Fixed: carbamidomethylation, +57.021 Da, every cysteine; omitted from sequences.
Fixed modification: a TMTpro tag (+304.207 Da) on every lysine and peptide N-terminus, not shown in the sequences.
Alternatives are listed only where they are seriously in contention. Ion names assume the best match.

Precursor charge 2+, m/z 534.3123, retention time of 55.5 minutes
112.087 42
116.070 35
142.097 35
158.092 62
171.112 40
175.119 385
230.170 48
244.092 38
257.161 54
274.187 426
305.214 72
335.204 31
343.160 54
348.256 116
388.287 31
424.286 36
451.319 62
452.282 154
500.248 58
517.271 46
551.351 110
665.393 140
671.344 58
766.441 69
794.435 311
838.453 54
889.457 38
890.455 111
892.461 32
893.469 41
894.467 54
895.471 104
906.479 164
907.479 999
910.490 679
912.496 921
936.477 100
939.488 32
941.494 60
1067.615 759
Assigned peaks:
* 175.12 = y(1) +R
* 274.19 = y(2) +V
* 517.27 = y(5) +AGD
* 452.28 = b(1) +F
* 551.35 = b(2) +V
* 794.44 = b(5) +AGD
* 158.09 = y(1)-NH3
* 257.16 = y(2)-NH3
* 500.25 = y(5)-NH3
* 424.29 = a(1)
* 766.44 = a(5)
* 1067.62 = parent
* 244.09 = internal AGD
* 343.16 = internal VAGD
* 112.09 = imm(R-NH3)
* 305.21 = whole tag
Putative peptide: FVAGDVR (prob. 95%)
Modifications: only the fixed ones; Bond coverage: 4 of 6; Neutral mass: 1066.610 Da; Order not fixed by the main ion series: A3-D5

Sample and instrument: The sample originates from Rattus norvegicus. Sample details: material: hippocampus; time: aged (70 weeks old at start); extract: phosphopeptide enrichment; tmt mix: ethanol gavage and water gavage rats; fraction: 5. Proteolysis was carried out with trypsin. The peptides were measured on Q Exactive HF.